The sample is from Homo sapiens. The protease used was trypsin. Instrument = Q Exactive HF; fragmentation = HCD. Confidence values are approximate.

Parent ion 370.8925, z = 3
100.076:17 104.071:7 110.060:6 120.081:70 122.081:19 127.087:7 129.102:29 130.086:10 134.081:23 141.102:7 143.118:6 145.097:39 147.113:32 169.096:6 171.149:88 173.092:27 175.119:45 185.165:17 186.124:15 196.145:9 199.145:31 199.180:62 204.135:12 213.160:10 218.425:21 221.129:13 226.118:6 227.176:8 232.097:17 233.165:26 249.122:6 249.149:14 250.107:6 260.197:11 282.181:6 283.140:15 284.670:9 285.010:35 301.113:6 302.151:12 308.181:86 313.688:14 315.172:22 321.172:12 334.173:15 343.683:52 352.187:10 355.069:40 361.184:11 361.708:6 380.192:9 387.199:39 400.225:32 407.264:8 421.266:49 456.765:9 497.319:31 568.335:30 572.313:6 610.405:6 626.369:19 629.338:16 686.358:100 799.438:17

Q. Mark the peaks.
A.
- y1 +R, 175.119
- y3 +PD, 387.199
- y4 +K(cam), 572.313
- y5 +G, 629.338
- y5++, 315.172
- y6 +G, 686.358
- y6++, 343.683
- y7 +I, 799.438
- y7++, 400.225
- y8++ +L, 456.765
- b2 +VV, 199.145
- a2, 171.149

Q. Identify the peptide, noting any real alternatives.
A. VVLIGGK(cam)PDR, probability 0.85

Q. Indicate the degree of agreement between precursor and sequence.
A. Theory gives m/z 370.8925; the error is then 0.0 ppm.